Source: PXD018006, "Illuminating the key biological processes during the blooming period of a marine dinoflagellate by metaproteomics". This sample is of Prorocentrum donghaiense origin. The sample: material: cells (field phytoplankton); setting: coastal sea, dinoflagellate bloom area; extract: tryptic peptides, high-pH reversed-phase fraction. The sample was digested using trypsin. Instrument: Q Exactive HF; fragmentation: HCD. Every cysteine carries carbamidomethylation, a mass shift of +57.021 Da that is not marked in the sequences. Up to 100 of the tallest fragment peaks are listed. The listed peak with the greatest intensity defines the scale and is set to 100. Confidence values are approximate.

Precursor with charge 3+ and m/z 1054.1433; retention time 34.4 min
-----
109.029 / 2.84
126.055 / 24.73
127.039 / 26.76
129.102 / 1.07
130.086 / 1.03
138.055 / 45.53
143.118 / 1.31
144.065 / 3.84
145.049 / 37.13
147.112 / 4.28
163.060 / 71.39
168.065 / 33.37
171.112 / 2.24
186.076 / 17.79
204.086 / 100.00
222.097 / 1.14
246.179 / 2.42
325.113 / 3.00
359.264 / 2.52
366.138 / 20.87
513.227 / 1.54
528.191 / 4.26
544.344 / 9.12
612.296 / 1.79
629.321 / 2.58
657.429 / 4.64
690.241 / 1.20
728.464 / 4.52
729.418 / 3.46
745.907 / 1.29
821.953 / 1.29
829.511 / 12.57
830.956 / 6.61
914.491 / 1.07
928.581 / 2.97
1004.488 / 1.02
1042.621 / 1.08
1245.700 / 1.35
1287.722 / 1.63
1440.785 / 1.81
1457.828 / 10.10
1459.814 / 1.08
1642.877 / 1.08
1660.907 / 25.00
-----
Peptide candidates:
1) VASGSN[Glycan:HexNAc2Hex8]ITALGQLVK (90%)
Modified residues: an N-glycan of composition HexNAc2Hex8 on N6
Backbone bonds with an ion: 8 of 14
Explained peaks: 129.10 y1-H2O; 130.09 y1-NH3; 138.06 HexNAc fragment oxonium; 143.12 a2; 144.07 HexNAc fragment oxonium; 147.11 y1; 168.07 HexNAc-2H2O oxonium; 171.11 b2; 186.08 HexNAc-H2O oxonium; 204.09 HexNAc oxonium; 246.18 y2; 359.26 y3; 366.14 HexHexNAc oxonium; 528.19 Hex2HexNAc oxonium; 544.34 y5; 612.30 b7-NH3; 629.32 b7; 657.43 y6; 728.46 y7; 729.42 Y0²⁺; 829.51 y8; 830.96 Y1²⁺; 914.49 b10; 1287.72 y13; 1457.83 Y0; 1660.91 Y1